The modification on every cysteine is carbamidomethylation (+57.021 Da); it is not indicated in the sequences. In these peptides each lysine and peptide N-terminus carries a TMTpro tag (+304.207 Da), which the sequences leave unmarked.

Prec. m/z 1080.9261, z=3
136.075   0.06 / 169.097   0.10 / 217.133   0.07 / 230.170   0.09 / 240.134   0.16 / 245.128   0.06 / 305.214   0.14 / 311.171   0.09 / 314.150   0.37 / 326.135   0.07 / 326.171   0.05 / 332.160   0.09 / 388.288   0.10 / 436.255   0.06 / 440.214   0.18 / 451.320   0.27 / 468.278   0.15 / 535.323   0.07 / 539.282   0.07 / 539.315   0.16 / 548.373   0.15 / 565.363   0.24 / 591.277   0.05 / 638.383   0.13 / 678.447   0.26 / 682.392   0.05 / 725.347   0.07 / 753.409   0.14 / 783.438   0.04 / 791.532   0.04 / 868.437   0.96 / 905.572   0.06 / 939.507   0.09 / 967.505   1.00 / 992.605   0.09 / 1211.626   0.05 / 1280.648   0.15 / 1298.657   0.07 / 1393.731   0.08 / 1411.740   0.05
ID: YAVDDVPFSIPAAAEVADLSNIINK 0.99
Elemental formula: C135[13C]14H236N30[15N]4O45 | Precursor mass error: -0.3 ppm | Intensity explained: 87% | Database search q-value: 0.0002 | From protein: Ribosome biogenesis protein WDR12 (Wdr12, Q9JJA4) | Location: 15-39 | Organism: Mus musculus | Order not fixed by the main ion series: P7-F8, P11-L19
Identified fragments: y1 +K (451.320); y2 +N (565.363); y3 +I (678.447); y4 +I (791.532); y5 +N (905.572); y6 +S (992.605); b1 +Y (468.278); b2 +A (539.315); b3 +V (638.383); b4 +D (753.409); b5 +D (868.437); b6 +V (967.505); b8 +PF (1211.626); b9 +S (1298.657); b10 +I (1411.740); b9-H2O (1280.648); b10-H2O (1393.731); a6 (939.507); internal-PA (169.097); internal-PF-CO (217.133); internal-PAA (240.134); internal-PF (245.128); internal-PAAA (311.171); internal-PFS-H2O (314.150); internal-PFS (332.160); internal-PAAAE (440.214); internal-PAAAEV (539.282); Imm-Y (136.075); whole tag (305.214)

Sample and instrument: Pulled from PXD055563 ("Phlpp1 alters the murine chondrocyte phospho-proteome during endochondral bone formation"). Derived from Mus musculus. The sample: material: chondrocytes; extract: total protein (unenriched); fraction: 07. Proteolytic enzyme: trypsin. Which instrument? Orbitrap Fusion Lumos.